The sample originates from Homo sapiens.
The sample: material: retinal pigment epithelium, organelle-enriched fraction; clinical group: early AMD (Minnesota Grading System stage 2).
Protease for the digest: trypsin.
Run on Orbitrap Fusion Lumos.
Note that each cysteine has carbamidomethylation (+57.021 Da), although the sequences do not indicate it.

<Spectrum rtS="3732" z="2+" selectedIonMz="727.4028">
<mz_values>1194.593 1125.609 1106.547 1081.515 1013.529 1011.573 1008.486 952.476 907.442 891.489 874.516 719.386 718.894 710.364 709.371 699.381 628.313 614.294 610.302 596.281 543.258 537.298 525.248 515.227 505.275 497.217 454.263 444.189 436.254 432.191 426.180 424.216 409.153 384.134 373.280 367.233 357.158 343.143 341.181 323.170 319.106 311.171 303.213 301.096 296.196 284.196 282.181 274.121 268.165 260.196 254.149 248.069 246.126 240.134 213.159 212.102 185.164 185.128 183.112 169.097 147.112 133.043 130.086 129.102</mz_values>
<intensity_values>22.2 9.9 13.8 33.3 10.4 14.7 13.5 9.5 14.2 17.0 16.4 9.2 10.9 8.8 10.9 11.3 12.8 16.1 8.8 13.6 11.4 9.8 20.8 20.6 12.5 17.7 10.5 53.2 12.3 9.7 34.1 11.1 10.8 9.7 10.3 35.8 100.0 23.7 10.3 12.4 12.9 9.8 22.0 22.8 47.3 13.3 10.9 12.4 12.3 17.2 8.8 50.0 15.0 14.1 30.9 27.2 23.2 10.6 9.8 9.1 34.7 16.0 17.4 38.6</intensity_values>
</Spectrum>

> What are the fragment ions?
147.112: y1 +K
260.196: y2 +I
373.280: y3 +L
874.516: y8
1011.573: y9 +H
1125.609: y10 +N
952.476: b10
1081.515: b11 +E
1194.593: b12 +L
129.102: y1-H2O
130.086: y1-NH3
240.134: b3-H2O
311.171: b4-H2O
718.894: parent-NH3++

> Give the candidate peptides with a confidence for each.
GSLANHTSIAELIK, secure

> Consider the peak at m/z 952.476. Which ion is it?
The peak at m/z 952.476 comes from b10, that is, the first 10 residues (GSLANHTSIA), charge 1+.

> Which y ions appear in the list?
y1, y2, y3, y8, y9 and y10.

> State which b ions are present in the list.
b10, b11 and b12.

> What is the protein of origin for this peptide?
Vacuolar protein sorting-associated protein 33A (VPS33A, Q96AX1), residues 349 to 362.